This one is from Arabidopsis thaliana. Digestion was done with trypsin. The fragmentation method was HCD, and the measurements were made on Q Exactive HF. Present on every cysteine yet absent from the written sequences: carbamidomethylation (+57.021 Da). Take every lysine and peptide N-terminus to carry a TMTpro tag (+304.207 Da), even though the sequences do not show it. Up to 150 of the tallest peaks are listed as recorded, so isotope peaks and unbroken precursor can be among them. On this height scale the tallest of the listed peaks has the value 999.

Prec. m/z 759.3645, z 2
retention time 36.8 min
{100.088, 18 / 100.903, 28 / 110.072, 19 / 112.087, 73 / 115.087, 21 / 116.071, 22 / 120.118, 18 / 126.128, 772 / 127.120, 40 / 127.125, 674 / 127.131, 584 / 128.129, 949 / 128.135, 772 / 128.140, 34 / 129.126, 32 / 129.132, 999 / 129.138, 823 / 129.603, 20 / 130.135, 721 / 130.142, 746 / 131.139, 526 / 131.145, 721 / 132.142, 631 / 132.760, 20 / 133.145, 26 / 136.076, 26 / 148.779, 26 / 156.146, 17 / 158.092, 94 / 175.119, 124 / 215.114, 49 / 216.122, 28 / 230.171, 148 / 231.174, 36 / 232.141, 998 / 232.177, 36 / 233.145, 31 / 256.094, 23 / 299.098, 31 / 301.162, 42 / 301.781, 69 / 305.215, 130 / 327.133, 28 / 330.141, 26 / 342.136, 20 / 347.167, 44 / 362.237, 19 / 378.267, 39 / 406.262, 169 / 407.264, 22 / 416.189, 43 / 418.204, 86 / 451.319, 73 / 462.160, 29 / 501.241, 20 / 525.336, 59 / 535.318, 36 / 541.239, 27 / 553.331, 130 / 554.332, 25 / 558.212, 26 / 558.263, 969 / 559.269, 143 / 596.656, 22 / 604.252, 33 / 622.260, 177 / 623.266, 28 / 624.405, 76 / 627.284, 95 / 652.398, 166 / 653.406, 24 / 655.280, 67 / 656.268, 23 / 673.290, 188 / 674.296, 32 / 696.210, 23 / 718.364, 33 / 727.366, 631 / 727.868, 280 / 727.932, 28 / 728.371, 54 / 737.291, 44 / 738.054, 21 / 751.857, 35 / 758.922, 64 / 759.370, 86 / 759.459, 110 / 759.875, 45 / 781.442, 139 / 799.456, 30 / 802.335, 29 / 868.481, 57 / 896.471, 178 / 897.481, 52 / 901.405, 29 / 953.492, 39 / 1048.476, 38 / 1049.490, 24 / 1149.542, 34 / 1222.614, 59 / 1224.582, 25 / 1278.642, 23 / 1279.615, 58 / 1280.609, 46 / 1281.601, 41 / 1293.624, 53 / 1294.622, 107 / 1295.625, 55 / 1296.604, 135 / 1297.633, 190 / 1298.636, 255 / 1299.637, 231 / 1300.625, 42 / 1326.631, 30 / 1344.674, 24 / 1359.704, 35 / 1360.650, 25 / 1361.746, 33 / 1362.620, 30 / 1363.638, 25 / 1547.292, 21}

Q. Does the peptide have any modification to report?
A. Yes, list deamidation on N5 and oxidation on M7.

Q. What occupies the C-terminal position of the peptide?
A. Arginine (R).

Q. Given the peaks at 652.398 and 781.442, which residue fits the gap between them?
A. Observed 129.044, residue mass 129.043, matched to glutamate (E).

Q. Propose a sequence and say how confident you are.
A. TFVEN[Deamidated]GM[Oxidation]ADGR
Estimated probability: 0.99

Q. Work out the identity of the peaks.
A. reporter ion (129.132) | y2 (232.141) | y6-CH4SO (558.263) | reporter ion (128.129) | reporter ion (129.138) | reporter ion (126.128) | reporter ion (128.135) | reporter ion (130.142) | reporter ion (131.145) | reporter ion (130.135) | reporter ion (127.125) | reporter ion (132.142) | prec-CH4SO++ (727.366) | reporter ion (127.131) | reporter ion (131.139) | prec-CH4SO++ 13C (727.868) | y7-CH4SO (673.290) | b5 (896.471) | y6 (622.260) | b1 (406.262) | b3 (652.398) | y6-CH4SO 13C (559.269) | b4 (781.442) | b2 (553.331) | intact tag (305.215) | y1 (175.119) | y1-NH3 (158.092) | prec++ (759.370) | y4 (418.204) | a3 (624.405) | immonium R-NH3 (112.087) | a2 (525.336) | b10-CH4SO (1279.615) | prec-CH4SO++ 13C2 (728.371) | b5 13C (897.481) | y2-NH3 (215.114) | b10-CH4SO 13C (1280.609) | prec++ 13C (759.875) | y3 (347.167) | y7 (737.291) | b10-CH4SO 13C2 (1281.601) | reporter ion (127.120) | b6 (953.492) | a1 (378.267) | y10-CH4SO (1048.476) | b2-H2O (535.318) | reporter ion (128.140) | y6-H2O (604.252) | reporter ion (129.126) | y7-CH4SO 13C (674.296) | y2 13C (233.145) | y9-CH4SO (901.405) | y8-CH4SO (802.335) | y6 13C (623.266) | reporter ion (133.145) | y3-NH3 (330.141) | b2 13C (554.332) | b3 13C (653.406) | b1 13C (407.264) | y5-CH4SO (501.241)

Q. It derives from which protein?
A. Monodehydroascorbate reductase, chloroplastic/mitochondrial (MDAR5, P92947), residues 78 to 88; the same sequence is also encoded elsewhere (other genes: 3).

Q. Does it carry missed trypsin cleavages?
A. No missed cleavages.